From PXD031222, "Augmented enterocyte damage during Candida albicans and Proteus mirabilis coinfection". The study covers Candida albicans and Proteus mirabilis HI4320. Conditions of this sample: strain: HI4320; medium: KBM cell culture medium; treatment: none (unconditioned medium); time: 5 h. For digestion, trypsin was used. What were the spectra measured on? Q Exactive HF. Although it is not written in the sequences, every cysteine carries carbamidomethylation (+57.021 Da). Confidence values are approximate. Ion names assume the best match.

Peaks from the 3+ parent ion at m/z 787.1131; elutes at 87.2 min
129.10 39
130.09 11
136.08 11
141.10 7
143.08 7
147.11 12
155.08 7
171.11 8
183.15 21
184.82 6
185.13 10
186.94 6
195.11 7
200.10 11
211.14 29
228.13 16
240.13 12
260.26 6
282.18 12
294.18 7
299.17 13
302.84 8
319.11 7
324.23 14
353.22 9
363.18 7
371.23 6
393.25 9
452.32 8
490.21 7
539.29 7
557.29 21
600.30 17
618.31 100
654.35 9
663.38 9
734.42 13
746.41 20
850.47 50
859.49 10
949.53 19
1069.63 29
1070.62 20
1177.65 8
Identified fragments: 147.11 is y1 +K, 618.31 is y6, 746.41 is y7 +K, 859.49 is y8 +I, 1069.63 is y10 +PL, 371.23 is b3 +KEL, 557.29 is b5 +DA, 654.35 is b6 +P, 850.47 is b8 +PV, 949.53 is b9 +V, 539.29 is b10^2+ +Q, 129.10 is y1-H2O, 130.09 is y1-NH3, 600.30 is y6-H2O, 240.13 is b2-H2O, 353.22 is b3-H2O, 143.08 is AA internal, 155.08 is PG internal, 183.15 is PL-CO internal, 195.11 is PP internal, 200.10 is QA internal, 211.14 is PL internal, 228.13 is VQ internal, 282.18 is APL internal, 294.18 is PPV internal, 299.17 is VQA internal, 324.23 is PLI internal, 452.32 is PLIK internal
Proposed peptide: KELDAPPVVQAAAPLIKPGTSEK
Assignment confidence: confident, 99%
Also possible: none
PTMs: none; Formula: C106H179N27O33; Calculated mass: 2358.3159 Da; Precursor mass error: +0.7 ppm; Cleavages seen: 11 of 22; Protein match: Methyl-accepting chemotaxis protein (PMI1666, B4EYQ1); Taxon: Proteus mirabilis; Residues the ladder does not order: K1-L3, D4-A5, P7-V8, P14-L15, P18-E22